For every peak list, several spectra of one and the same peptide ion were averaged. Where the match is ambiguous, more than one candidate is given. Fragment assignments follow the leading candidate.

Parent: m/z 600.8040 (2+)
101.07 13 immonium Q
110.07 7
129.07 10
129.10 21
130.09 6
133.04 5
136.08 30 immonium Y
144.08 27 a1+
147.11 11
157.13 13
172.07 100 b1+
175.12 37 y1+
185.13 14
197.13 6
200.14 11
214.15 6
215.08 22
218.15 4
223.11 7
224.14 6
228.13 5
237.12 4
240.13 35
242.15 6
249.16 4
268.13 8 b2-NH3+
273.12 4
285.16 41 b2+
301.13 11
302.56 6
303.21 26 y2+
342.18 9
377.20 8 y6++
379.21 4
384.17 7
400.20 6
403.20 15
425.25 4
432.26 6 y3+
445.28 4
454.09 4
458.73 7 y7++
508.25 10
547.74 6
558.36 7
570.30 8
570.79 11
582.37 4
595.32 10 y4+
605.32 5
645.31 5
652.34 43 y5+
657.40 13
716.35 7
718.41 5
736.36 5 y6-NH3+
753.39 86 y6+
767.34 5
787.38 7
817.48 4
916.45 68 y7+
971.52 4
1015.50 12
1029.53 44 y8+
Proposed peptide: [+43.0058]-QLYTGYEKR
Probability: 99%
Mods: carbamylation on the N-terminus
Share of listed intensity explained: 59%
Bonds covered: 8 of 8
Organism: Escherichia coli
Residues whose order the peaks leave open: none

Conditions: Source species: Escherichia coli. The data were collected using HCD fragmentation.